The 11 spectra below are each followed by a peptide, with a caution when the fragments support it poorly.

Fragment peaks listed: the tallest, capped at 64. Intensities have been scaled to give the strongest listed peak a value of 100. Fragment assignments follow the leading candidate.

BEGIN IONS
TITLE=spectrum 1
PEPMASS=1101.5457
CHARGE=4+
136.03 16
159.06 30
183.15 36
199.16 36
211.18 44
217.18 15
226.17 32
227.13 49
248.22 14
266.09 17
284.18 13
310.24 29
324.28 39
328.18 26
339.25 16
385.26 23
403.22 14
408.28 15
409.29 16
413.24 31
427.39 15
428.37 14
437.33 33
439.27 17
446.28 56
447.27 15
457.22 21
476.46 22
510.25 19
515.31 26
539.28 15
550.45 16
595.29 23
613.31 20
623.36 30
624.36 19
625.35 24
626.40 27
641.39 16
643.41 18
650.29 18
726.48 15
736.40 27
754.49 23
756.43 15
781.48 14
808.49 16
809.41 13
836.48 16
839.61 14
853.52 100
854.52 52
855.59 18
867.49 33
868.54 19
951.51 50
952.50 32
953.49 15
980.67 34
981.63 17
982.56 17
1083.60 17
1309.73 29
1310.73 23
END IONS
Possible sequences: none found

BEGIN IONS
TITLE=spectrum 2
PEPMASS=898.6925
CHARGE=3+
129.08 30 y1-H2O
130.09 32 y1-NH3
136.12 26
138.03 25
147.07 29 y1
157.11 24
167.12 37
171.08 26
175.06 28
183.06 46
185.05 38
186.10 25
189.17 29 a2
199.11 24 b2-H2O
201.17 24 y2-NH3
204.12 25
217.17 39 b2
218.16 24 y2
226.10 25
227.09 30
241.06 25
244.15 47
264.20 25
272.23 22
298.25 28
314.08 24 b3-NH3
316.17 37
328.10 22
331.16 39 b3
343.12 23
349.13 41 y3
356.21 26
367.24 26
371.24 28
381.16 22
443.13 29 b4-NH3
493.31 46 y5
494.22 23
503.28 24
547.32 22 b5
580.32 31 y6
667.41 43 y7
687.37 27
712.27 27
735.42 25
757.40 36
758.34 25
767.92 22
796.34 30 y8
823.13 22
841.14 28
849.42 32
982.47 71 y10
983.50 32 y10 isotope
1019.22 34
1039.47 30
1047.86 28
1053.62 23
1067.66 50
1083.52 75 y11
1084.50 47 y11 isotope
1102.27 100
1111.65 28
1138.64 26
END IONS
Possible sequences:
- SENESLS(+79.97)PEESENVTGEESSGSMAK	highly likely, 85%
- SENESLSPEES(+79.97)ENVTGEESSGSMAK	less likely, 10%
Same sequence; the site is what is uncertain.
Calculated mass: 2693.0535 Da | From protein: Actin-histidine N-methyltransferase (Setd3, Q91WC0)

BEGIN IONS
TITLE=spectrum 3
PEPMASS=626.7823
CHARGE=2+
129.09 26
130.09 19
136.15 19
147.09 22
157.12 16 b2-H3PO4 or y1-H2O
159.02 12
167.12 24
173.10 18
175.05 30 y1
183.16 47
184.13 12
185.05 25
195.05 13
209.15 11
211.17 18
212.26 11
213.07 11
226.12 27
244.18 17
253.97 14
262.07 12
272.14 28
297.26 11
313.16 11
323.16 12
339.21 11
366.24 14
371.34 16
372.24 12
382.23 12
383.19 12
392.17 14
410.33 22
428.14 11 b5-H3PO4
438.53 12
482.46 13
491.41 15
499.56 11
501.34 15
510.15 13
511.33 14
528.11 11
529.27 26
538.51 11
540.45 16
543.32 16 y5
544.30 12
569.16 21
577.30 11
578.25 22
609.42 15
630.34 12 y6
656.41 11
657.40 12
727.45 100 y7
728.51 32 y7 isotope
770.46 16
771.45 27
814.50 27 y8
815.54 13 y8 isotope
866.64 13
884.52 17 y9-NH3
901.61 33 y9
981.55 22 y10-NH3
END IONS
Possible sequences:
- SS(+79.97)PSSPSPTLGR	more likely than not, 75%
- S(+79.97)SPSSPSPTLGR	less likely, 25%
Same sequence; the site is what is uncertain.
From protein: Transmembrane protein 245 (Tmem245, B1AZA5)

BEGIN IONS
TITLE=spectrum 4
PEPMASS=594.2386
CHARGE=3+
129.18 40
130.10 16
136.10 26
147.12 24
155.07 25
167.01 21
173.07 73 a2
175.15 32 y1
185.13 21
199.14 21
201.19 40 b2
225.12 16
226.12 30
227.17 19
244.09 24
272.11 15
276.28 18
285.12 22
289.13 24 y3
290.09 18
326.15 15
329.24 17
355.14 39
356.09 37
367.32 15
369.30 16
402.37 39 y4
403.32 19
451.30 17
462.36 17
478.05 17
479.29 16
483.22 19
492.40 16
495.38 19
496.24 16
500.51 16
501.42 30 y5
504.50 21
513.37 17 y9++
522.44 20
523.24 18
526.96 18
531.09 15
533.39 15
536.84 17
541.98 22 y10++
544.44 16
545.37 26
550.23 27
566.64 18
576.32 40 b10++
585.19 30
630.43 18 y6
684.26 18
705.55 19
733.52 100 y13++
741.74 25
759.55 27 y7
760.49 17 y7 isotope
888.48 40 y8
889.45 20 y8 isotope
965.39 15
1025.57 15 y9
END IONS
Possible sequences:
- AEDSS(+79.97)EGHEEEVLGGR	more likely than not, 65%
- AEDS(+79.97)SEGHEEEVLGGR	less likely, 35%
Same sequence; the site is what is uncertain.
From protein: Receptor-type tyrosine-protein phosphatase-like N (Ptprn, Q60673)

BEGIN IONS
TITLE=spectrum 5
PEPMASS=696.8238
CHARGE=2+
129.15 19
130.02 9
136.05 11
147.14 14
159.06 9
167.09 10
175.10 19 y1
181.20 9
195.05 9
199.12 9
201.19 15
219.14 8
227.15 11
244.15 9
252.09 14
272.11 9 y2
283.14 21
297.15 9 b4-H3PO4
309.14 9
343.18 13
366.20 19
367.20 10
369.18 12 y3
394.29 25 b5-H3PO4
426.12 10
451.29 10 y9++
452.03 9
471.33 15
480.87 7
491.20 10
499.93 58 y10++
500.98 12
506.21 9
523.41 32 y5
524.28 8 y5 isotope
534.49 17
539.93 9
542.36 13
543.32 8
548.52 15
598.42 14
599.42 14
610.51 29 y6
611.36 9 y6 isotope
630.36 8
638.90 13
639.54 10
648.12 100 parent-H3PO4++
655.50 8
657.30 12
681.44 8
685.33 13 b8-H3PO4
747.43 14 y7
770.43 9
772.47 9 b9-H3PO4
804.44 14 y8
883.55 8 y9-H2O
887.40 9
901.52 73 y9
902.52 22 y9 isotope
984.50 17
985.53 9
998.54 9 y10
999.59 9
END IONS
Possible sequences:
- GGLS(+79.97)PPGHSPGPPR	almost certain, 99%
Calculated mass: 1391.6347 Da | From protein: Potassium/sodium hyperpolarization-activated cyclic nucleotide-gated channel 4 (Hcn4, O70507)

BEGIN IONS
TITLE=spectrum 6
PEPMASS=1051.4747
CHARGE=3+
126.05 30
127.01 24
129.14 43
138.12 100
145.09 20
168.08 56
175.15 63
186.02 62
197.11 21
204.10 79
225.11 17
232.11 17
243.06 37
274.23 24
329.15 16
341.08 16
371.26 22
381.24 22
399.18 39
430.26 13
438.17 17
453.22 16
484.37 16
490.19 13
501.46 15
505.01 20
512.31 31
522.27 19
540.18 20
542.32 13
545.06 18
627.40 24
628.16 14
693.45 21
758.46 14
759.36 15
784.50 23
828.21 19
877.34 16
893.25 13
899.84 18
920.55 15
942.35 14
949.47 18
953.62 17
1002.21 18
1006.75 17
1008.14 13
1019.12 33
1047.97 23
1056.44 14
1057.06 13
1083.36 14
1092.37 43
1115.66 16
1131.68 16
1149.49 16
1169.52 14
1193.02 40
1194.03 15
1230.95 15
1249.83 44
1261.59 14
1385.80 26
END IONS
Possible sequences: no reliable match

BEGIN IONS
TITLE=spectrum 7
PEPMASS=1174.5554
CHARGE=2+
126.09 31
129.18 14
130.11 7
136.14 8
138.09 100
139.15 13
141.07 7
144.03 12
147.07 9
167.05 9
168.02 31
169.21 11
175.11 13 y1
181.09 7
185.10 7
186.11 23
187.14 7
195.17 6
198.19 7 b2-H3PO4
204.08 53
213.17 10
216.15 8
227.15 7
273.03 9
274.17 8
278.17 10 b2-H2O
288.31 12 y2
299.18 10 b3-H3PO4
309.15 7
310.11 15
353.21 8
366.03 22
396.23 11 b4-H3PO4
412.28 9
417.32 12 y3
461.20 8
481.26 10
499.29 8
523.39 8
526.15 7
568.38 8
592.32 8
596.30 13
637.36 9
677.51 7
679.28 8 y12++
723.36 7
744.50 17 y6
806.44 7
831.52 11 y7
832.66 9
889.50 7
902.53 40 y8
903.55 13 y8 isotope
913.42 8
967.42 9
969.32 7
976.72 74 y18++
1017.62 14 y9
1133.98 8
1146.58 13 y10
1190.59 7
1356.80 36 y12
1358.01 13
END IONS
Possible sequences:
- S(+79.97)KTPPSNLSPIEDASPTEELR	about even, 45%
- SKT(+79.97)PPSNLSPIEDASPTEELR	less likely, 20%
- SKTPPSNLS(+79.97)PIEDASPTEELR	less likely, 20%
- SKTPPS(+79.97)NLSPIEDASPTEELR	less likely, 10%
Same sequence; the site is what is uncertain.
From protein: Protein bassoon (Bsn, O88737)

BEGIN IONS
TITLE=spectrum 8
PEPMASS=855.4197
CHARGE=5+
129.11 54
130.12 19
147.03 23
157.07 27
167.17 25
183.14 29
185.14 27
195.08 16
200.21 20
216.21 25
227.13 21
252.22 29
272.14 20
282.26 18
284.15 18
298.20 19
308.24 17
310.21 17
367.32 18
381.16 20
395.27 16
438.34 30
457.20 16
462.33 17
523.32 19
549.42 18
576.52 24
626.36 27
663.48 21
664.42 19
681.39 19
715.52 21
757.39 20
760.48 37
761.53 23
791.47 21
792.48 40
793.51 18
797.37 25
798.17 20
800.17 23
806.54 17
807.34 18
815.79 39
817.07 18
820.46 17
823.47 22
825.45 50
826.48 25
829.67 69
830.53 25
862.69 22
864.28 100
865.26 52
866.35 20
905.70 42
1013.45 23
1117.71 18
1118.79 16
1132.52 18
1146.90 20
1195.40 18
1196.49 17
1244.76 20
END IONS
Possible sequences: unknown

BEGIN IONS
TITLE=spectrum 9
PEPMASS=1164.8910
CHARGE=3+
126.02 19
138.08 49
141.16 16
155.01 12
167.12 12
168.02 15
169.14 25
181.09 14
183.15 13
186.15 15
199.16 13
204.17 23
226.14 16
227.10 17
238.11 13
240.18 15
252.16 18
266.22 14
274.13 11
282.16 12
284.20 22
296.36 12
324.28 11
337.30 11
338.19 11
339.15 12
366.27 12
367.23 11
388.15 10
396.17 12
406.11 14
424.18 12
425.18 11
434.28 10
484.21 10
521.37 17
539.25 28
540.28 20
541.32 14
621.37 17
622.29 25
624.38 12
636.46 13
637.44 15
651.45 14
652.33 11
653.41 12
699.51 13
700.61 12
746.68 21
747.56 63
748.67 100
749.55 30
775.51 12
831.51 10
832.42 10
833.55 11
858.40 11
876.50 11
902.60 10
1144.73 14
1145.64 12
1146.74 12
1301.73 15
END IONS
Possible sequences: unidentified

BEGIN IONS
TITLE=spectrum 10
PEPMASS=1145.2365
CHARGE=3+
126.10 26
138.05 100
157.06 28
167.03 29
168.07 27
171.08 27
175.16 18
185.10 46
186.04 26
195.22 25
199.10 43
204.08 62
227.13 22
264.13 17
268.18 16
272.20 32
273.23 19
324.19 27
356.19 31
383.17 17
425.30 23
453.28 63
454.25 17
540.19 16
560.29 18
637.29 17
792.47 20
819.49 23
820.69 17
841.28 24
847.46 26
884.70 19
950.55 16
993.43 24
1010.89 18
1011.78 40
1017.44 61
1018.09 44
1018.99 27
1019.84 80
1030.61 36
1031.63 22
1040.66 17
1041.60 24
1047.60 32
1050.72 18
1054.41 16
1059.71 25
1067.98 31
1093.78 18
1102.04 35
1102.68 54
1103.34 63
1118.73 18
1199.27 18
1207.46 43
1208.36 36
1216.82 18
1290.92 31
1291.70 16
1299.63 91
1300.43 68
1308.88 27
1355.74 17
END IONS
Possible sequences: unidentified

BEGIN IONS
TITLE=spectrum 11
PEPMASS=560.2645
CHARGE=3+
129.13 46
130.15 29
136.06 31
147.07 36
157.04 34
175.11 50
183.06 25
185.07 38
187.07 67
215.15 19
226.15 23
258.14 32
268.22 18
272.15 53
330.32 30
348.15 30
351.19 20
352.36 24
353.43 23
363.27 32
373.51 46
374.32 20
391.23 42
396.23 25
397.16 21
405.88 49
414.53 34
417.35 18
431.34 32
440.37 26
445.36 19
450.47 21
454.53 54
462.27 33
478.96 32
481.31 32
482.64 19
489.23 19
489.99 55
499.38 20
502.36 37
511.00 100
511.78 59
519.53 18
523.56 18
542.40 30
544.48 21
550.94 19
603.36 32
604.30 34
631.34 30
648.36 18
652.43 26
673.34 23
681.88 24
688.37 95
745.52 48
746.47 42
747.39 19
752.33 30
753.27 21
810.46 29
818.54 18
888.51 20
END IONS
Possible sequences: unknown

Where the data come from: The sample material stems from Mus musculus. The instrument in this experiment was Orbitrap Fusion Lumos. Expect fragment mass errors of up to 0.5 m/z.